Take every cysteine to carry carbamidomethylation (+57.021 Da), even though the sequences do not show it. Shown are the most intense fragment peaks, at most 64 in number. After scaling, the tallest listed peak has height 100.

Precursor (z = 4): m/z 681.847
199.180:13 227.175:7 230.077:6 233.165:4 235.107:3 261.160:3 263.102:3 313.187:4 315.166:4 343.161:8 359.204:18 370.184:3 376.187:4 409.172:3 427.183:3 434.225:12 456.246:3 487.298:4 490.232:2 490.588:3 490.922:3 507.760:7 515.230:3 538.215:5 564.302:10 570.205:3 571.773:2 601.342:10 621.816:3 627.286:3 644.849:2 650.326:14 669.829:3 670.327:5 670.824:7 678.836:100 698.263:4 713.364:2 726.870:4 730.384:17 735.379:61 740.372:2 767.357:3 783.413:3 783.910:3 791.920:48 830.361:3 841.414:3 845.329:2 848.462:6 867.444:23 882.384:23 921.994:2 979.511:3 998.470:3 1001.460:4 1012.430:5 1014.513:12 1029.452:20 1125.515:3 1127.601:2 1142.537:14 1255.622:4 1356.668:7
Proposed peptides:
#1 LAQEN(-nh3)EVDFILLGGDLFHENKPSR (leaning)
Observed mass: 2723.359 Da
What each peak is: IL-28 internal 199.180, IL internal 227.175, GGD internal 230.077, FI-28 internal 233.165, DF-28 internal 235.107, FI internal 261.160, DF internal 263.102, b3 313.187, LGGD internal 343.161, y3 359.204, DFI internal 376.187, y7^2 434.225, y4 487.298, y13^3 490.588, y13^3 13C 490.922, y8^2 507.760, y9^2 564.302, y5 601.342, y10^2 621.816, y11^2 650.326, y12-18^2 669.829, y12-17^2 670.327, y12-17^2 13C 670.824, y12^2 678.836, y6-17 713.364, y13-17^2 726.870, y6 730.384, y13^2 735.379, b7 767.357, y14-17^2 783.413, y14-17^2 13C 783.910, y14^2 791.920, y15^2 848.462, y7 867.444, b8 882.384, y16^2 921.994, y17^2 979.511, a9 1001.460, b9-17 1012.430, y8 1014.513, b9 1029.452, b10-17 1125.515, y9 1127.601, b10 1142.537, b11 1255.622, y12 1356.668

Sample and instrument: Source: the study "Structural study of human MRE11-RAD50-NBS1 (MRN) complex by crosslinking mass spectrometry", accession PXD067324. The biological material was derived from Homo sapiens. Sample details: material: purified recombinant MRN complex with ATM and DNA; strain: Expi293F (expression host); treatment: BS3 crosslinking with 80 bp dsDNA, ATP and ATM; extract: in-gel trypsin digest. enzyme=trypsin. The measurements were made on Orbitrap Exploris 480. Charge deconvolution was applied to those fragments whose charge was readable.